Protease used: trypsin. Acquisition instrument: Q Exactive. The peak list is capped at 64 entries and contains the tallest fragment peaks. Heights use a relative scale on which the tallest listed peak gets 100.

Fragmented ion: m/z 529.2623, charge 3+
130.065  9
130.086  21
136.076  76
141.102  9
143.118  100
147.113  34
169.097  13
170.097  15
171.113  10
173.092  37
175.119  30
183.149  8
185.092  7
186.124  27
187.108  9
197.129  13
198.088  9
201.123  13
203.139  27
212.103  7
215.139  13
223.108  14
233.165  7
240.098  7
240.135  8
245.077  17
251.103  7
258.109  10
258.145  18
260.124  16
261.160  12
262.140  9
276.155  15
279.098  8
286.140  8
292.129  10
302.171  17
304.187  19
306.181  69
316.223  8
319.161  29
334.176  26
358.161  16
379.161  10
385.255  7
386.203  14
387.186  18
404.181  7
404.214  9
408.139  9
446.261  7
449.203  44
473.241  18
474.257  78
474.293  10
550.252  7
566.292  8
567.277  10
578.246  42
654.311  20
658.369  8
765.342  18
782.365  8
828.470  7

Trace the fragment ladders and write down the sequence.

Converting the precursor at m/z 529.2623 (3+) to neutral mass gives 1584.765 Da.

y fragments, read from the C-terminus, starting with one water and one proton (19.018):
y1 147.113: +128.095 = K
y2 276.155: +129.042 = E
y3 404.214: +128.059 = Q
y4 567.277: +163.063 = Y
y5 654.311: +87.034 = S
y6 782.365: +128.054 = Q
Final y -> MH+: 803.41 = residues left unassigned

Start at 1.007 (a proton) and follow the b series from the N-terminus:
b1 171.113: +170.106 = L/I with the terminal +57.02
b2 334.176: +163.063 = Y
b3 449.203: +115.027 = D
b4 578.246: +129.043 = E

Between the cleavages of b 578.246 and y 782.365, by the precursor mass: 226.17 = a gap consistent with L/I + L/I

These singly charged ions give only part of the sequence: (cam)-LYDE<gap 226.17>QSYQEK. L is written for L/I.

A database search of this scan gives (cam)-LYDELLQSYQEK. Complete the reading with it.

LL weighs 226.168, for the gap of 226.17.
Its calculated mass is 1584.767 Da, and the precursor gives 1584.765.

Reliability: 90%
Fragment ions:
m/z 143.118: a1
m/z 136.076: Y immonium
m/z 306.181: a2
m/z 449.203: b3
m/z 578.246: b4
m/z 147.113: y1
m/z 334.176: b2
m/z 130.086: y1-NH3
m/z 654.311: y5
m/z 387.186: y3-NH3
m/z 258.145: y2-H2O
m/z 765.342: y6-NH3
m/z 245.077: internal DE
m/z 358.161: internal DEL
m/z 276.155: y2
m/z 223.108: internal SY-CO
m/z 386.203: y3-H2O
m/z 567.277: y4
m/z 171.113: b1
m/z 292.129: internal YQ
m/z 258.109: internal QE
m/z 379.161: internal QSY
m/z 408.139: internal YDE
m/z 404.214: y3
m/z 782.365: y6
m/z 279.098: internal YD
m/z 251.103: internal SY
m/z 550.252: y4-NH3
m/z 240.098: internal QE-H2O